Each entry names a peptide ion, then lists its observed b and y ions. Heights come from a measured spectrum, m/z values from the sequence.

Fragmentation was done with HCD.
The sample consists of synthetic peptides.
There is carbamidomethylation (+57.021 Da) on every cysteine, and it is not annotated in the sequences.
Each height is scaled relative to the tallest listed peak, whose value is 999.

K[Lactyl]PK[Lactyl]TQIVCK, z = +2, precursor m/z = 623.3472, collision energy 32
* 147.113,999 (y1)
* 298.176,464 (b2)
* 307.143,28 (y2)
* 364.203,83 (b5^2+)
* 406.212,47 (y3)
* 498.292,360 (b3)
* 599.340,32 (b4)
* 647.354,58 (y5)
* 727.398,200 (b5)
* 840.483,374 (b6)
* 939.551,248 (b7)
* 1045.571,37 (y8)

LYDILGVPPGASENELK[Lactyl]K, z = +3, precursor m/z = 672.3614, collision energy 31
* 147.113,243 (y1)
* 277.155,104 (b2)
* 295.181,44 (y4^2+)
* 347.229,140 (y2)
* 392.182,164 (b3)
* 460.240,30 (y7^2+)
* 460.313,25 (y3)
* 505.266,84 (b4)
* 524.269,14 (y9^2+)
* 572.796,171 (y10^2+)
* 589.356,14 (y4)
* 618.350,40 (b5)
* 621.322,999 (y11^2+)
* 774.440,86 (b7)
* 832.441,63 (y6)
* 919.473,101 (y7)
* 990.510,12 (y8)
* 1047.532,59 (y9)
* 1144.584,123 (y10)
* 1241.637,59 (y11)
* 1340.706,26 (y12)

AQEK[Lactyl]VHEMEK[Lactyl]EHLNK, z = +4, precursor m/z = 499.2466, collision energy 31
* 131.081,28 (y2^2+)
* 147.113,999 (y1)
* 200.103,895 (b2)
* 214.119,41 (y5^3+)
* 261.156,677 (y2)
* 320.674,39 (y5^2+)
* 374.240,325 (y3)
* 420.732,278 (y6^2+)
* 456.219,466 (y10^3+)
* 489.242,155 (y11^3+)
* 495.229,32 (b11^3+)
* 511.299,340 (y4)
* 550.774,212 (y8^2+)
* 555.947,370 (y12^3+)
* 577.761,36 (b9^2+)
* 598.961,409 (y13^3+)
* 615.295,274 (y9^2+)
* 640.341,189 (y5)
* 683.825,276 (y10^2+)
* 733.359,329 (y11^2+)
* 840.457,103 (y6)
* 867.412,118 (b13^2+)
* 897.938,39 (y13^2+)
* 969.500,177 (y7)
* 1100.541,67 (y8)
* 1229.583,89 (y9)

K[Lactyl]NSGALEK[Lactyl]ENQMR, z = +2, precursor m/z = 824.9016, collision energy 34
* 175.119,705 (y1)
* 306.159,127 (y2)
* 315.166,529 (b2)
* 402.198,251 (b3)
* 434.218,72 (y3)
* 548.261,196 (y4)
* 677.304,257 (y5)
* 877.420,513 (y6)
* 1006.462,669 (y7)
* 1119.546,754 (y8)
* 1190.583,224 (y9)
* 1247.605,586 (y10)
* 1334.637,999 (y11)
* 1448.680,270 (y12)

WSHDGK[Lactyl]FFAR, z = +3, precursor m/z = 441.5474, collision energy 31
* 175.119,622 (y1)
* 206.092,6 (b3^2+)
* 246.156,409 (y2)
* 270.650,41 (y4^2+)
* 274.119,9 (b2)
* 370.708,9 (y5^2+)
* 392.175,103 (b6^2+)
* 393.224,999 (y3)
* 399.219,173 (y6^2+)
* 411.178,47 (b3)
* 456.732,9 (y7^2+)
* 525.262,88 (y8^2+)
* 526.204,27 (b4)
* 540.293,714 (y4)
* 568.778,236 (y9^2+)
* 583.226,455 (b5)
* 740.409,56 (y5)
* 783.342,93 (b6)
* 797.430,130 (y6)
* 912.457,188 (y7)
* 930.410,20 (b7)

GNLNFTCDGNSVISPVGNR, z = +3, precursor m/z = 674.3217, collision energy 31
* 172.072,244 (b2)
* 175.119,473 (y1)
* 271.656,310 (y5^2+)
* 289.162,107 (y2)
* 315.172,123 (y6^2+)
* 346.183,146 (y3)
* 399.199,144 (b4)
* 445.252,133 (y4)
* 542.305,629 (y5)
* 546.267,134 (b5)
* 550.296,46 (y11^2+)
* 629.337,896 (y6)
* 738.349,6 (y14^2+)
* 742.421,999 (y7)
* 841.489,167 (y8)
* 922.372,9 (b8)
* 928.521,40 (y9)
* 979.394,18 (b9)
* 982.468,4 (y18^2+)
* 1042.564,45 (y10)
* 1099.585,10 (y11)
* 1180.469,18 (b11)
* 1214.612,38 (y12)
* 1279.537,23 (b12)
* 1374.643,7 (y13)
* 1475.691,3 (y14)

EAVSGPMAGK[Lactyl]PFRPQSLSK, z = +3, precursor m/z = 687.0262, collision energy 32
* 147.113,735 (y1)
* 201.087,999 (b2)
* 234.145,247 (y2)
* 300.155,231 (b3)
* 347.229,195 (y3)
* 387.187,7 (b4)
* 434.261,82 (y4)
* 500.742,27 (b10^2+)
* 530.301,303 (y9^2+)
* 541.262,25 (b6)
* 549.268,84 (b11^2+)
* 630.359,19 (y10^2+)
* 658.870,395 (y11^2+)
* 659.372,555 (y6)
* 672.302,7 (b7)
* 694.388,585 (y12^2+)
* 759.909,323 (y13^2+)
* 808.435,885 (y14^2+)
* 815.473,39 (y7)
* 836.946,595 (y15^2+)
* 880.462,988 (y16^2+)
* 929.996,126 (y17^2+)
* 962.542,46 (y8)
* 1000.477,26 (b10)
* 1059.595,431 (y9)
* 1244.598,17 (b12)
* 1259.711,44 (y10)
* 1316.732,186 (y11)
* 1387.769,40 (y12)

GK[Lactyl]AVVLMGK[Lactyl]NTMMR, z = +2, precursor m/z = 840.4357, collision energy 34
* 175.119,245 (y1)
* 258.145,707 (b2)
* 306.159,45 (y2)
* 329.182,999 (b3)
* 428.250,274 (b4)
* 437.200,50 (y3)
* 527.319,87 (b5)
* 538.248,56 (y4)
* 640.403,30 (b6)
* 652.291,87 (y5)
* 852.407,106 (y6)
* 909.428,717 (y7)
* 1040.469,669 (y8)
* 1153.553,807 (y9)
* 1252.621,875 (y10)
* 1351.689,287 (y11)
* 1422.727,228 (y12)

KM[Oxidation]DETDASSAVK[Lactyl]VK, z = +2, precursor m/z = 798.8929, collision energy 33
* 147.113,469 (y1)
* 246.181,566 (y2)
* 276.138,190 (b2)
* 391.165,122 (b3)
* 404.163,54 (b7^2+)
* 446.297,999 (y3)
* 447.679,19 (b8^2+)
* 520.207,101 (b4)
* 545.366,306 (y4)
* 576.248,22 (b11^2+)
* 616.403,164 (y5)
* 621.255,55 (b5)
* 676.306,61 (b12^2+)
* 703.435,276 (y6)
* 725.840,41 (b13^2+)
* 734.845,45 (y13^2+)
* 736.282,178 (b6)
* 790.467,441 (y7)
* 807.319,106 (b7)
* 861.504,601 (y8)
* 894.351,95 (b8)
* 976.531,523 (y9)
* 981.383,86 (b9)
* 1052.420,330 (b10)
* 1077.579,609 (y10)
* 1151.489,645 (b11)
* 1206.621,365 (y11)
* 1321.648,868 (y12)
* 1351.605,279 (b12)
* 1450.673,90 (b13)
* 1468.684,293 (y13)

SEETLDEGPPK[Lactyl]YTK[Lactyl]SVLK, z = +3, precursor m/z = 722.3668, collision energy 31
* 147.113,348 (y1)
* 217.082,999 (b2)
* 260.197,255 (y2)
* 346.124,465 (b3)
* 359.265,51 (y3)
* 446.297,55 (y4)
* 447.172,100 (b4)
* 455.766,33 (y7^2+)
* 604.350,381 (y9^2+)
* 646.413,14 (y5)
* 652.877,875 (y10^2+)
* 681.387,164 (y11^2+)
* 747.461,309 (y6)
* 803.422,172 (y13^2+)
* 861.347,60 (b8)
* 910.524,508 (y7)
* 1110.641,132 (y8)
* 1207.693,523 (y9)
* 1304.746,164 (y10)